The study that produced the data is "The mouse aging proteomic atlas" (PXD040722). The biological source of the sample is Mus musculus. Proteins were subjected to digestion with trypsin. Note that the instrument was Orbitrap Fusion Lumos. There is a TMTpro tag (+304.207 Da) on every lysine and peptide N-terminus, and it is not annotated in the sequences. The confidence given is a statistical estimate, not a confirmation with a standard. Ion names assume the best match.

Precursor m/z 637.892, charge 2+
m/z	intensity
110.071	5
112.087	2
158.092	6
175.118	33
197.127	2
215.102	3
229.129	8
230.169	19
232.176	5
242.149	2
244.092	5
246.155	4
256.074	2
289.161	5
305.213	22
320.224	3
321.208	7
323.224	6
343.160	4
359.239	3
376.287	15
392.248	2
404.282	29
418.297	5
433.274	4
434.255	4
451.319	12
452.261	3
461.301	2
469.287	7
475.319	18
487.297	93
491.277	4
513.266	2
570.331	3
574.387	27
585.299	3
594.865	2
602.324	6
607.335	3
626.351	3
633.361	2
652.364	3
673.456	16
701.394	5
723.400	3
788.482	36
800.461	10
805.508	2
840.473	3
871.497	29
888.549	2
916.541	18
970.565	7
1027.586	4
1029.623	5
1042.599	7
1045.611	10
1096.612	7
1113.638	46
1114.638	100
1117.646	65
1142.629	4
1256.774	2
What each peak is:
487.297 → y4
788.482 → b5
175.118 → y1
871.497 → y8
404.282 → b1
574.387 → b3
305.213 → cleaved tag
916.541 → b6
475.319 → b2
673.456 → b4
376.287 → a1
800.461 → y7
229.129 → y2-NH3
469.287 → y4-H2O
158.092 → y1-NH3
602.324 → y5
244.092 → internal N(deam)Q
701.394 → y6
1029.623 → b7
246.155 → y2
343.160 → internal VN(deam)Q
215.102 → internal VN(deam)
585.299 → y5-NH3
359.239 → y3
888.549 → a6
112.087 → imm. R-NH3
242.149 → internal QI
Ranking:
1. VAVVN(deam)QIAR, probability 0.99
Mods: deamidation on N5 | Formula: C50[13C]7H100N14[15N]2O16 | Theoretical neutral mass: 1273.7679 Da | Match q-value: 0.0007 | From protein: Spectrin beta chain, non-erythrocytic 1 (Sptbn1, Q62261) | Precursor neutral mass: 1273.769 Da